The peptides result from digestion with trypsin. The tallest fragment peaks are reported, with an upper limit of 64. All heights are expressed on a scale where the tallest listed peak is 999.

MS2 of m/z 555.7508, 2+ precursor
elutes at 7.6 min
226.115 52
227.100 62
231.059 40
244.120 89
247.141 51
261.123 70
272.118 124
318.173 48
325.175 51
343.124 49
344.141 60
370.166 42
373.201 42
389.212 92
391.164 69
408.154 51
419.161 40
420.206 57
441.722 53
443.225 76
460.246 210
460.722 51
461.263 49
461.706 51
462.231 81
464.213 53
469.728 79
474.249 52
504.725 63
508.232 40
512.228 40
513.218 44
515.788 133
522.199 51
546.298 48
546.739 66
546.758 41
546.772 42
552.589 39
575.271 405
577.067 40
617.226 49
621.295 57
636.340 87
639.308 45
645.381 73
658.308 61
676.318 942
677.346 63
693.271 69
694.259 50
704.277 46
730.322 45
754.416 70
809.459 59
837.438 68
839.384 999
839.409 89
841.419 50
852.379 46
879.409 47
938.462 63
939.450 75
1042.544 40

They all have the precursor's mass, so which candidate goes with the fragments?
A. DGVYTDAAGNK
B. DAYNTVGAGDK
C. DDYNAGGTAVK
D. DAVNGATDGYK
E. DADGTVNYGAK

DGVYTDAAGNK (A).

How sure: very high, 99%
Identified fragments:
b(3): 272.12
y(3): 318.17
y(4): 389.21
y(5)-NH3: 443.23
y(5): 460.25
y(9)-H2O++: 460.72
y(9)++: 469.73
precursor-H2O++: 546.74
y(6): 575.27
y(7)-H2O: 658.31
y(7): 676.32
b(7)-H2O: 704.28
y(8): 839.38